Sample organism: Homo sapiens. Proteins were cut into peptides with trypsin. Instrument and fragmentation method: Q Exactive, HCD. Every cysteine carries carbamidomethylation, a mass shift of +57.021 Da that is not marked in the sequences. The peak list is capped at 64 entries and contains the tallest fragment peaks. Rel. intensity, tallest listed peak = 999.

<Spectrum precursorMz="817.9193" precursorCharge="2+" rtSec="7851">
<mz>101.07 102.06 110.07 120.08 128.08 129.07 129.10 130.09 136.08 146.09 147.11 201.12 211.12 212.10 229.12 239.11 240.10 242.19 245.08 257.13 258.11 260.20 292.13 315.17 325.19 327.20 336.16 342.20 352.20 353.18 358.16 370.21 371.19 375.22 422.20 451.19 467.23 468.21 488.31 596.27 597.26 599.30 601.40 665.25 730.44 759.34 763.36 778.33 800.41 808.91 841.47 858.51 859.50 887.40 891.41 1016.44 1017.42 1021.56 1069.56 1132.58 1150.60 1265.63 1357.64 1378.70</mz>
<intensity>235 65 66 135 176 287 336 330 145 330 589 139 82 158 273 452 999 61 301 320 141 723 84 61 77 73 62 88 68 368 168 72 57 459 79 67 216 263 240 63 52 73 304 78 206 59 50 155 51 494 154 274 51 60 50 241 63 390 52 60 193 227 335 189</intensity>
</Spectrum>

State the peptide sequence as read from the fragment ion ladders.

Charge 2+ and m/z 817.9193 put the neutral mass of the precursor at 1633.824 Da.

y ions in order from the C-terminus, measured from water plus a proton (19.018):
y1 147.11: +128.09 = K
y2 260.20: +113.09 = L/I
y3 375.22: +115.02 = D
y4 488.31: +113.09 = L/I
y5 601.40: +113.09 = L/I
y6 730.44: +129.04 = E
y8 1021.56: +291.12 = a gap that may be Q + Y (this step gives no order)
y9 1150.60: +129.04 = E
y10 1265.63: +115.03 = D
y11 1378.70: +113.07 = L/I
Gap from the last y ion to MH+: 256.13 = possibly Q + Q

Take a proton (1.007) as the start and read the b series from the N-terminus:
b2 257.13: +256.12 = possibly Q + Q
b3 370.21: +113.08 = L/I

That gives [256.12]LDE[291.12]ELLDLK; these steps do not settle the rest. Leu and Ile weigh the same, so both are written L.

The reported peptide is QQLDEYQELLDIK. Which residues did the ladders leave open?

256.12 Da is QQ, whose residues add up to 256.117.
291.12 Da is YQ, whose residues add up to 291.122.
Calculated mass 1633.820 Da; observed 1633.824 Da.

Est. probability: 0.99
Assigned peaks: 147.11 is y1 +K, 260.20 is y2 +I, 375.22 is y3 +D, 488.31 is y4 +L, 601.40 is y5 +L, 730.44 is y6 +E, 1021.56 is y8 +YQ, 1150.60 is y9 +E, 1265.63 is y10 +D, 1378.70 is y11 +L, 257.13 is b2 +QQ, 370.21 is b3 +L, 129.10 is y1-H2O, 130.09 is y1-NH3, 242.19 is y2-H2O, 841.47 is y7-NH3, 1132.58 is y9-H2O, 239.11 is b2-H2O, 240.10 is b2-NH3, 352.20 is b3-H2O, 353.18 is b3-NH3, 467.23 is b4-H2O, 468.21 is b4-NH3, 596.27 is b5-H2O, 597.26 is b5-NH3, 759.34 is b6-H2O, 887.40 is b7-H2O, 1016.44 is b8-H2O, 1017.42 is b8-NH3, 1357.64 is b11-H2O, 101.07 is a1, 808.91 is prec-H2O 2+, 201.12 is int(LD-CO), 229.12 is int(LD), 245.08 is int(DE), 258.11 is int(QE), 292.13 is int(YQ), 342.20 is int(LLD), 358.16 is int(LDE), 371.19 is int(QEL), 102.06 is E immonium, 136.08 is Y immonium